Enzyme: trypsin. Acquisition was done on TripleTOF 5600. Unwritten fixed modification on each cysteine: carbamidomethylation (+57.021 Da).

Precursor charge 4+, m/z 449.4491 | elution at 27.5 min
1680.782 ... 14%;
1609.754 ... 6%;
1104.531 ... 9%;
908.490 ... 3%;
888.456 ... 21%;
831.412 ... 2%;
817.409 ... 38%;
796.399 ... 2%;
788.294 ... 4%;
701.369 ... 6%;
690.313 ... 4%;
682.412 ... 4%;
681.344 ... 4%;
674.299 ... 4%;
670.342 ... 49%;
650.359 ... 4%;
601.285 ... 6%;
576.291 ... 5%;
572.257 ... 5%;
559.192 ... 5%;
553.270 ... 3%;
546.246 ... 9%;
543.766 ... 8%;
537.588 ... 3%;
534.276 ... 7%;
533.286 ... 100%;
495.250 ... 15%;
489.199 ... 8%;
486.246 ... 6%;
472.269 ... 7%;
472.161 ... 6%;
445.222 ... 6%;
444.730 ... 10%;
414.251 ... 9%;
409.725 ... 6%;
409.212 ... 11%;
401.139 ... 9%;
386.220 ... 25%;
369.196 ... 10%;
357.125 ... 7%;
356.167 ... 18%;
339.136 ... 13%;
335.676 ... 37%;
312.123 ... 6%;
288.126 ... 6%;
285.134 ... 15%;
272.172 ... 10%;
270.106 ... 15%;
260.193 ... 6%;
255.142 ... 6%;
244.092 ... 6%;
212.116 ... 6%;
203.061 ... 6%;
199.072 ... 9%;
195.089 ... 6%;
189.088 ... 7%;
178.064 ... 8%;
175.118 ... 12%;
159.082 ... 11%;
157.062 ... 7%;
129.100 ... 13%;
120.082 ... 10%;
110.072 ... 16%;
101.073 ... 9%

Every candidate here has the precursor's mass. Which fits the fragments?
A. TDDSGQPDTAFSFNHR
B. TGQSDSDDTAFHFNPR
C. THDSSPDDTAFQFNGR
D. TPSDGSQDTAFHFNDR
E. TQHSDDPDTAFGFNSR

Answer B: TGQSDSDDTAFHFNPR. b and y ions matched in the spectrum: 1 for A, 14 for B, 1 for C, 2 for D and 1 for E.

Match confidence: 0.99
Peaks accounted for:
imm. Q 101.07
imm. H 110.07
imm. F 120.08
y(1) 175.12
y(2)-17 255.14
b(3)-17 270.11
y(2) 272.17
FH internal 285.13
y(5)^2 335.68
y(3)-17 369.20
y(3) 386.22
y(6)^2 409.21
y(7)^2 444.73
b(5)-17 472.16
y(8)-18^2 486.25
b(5) 489.20
y(8)^2 495.25
y(4) 533.29
y(9)-18^2 543.77
y(14)^3 546.25
b(6)-17 559.19
y(10)-18^2 601.29
y(5) 670.34
y(6) 817.41
y(7) 888.46
y(9) 1104.53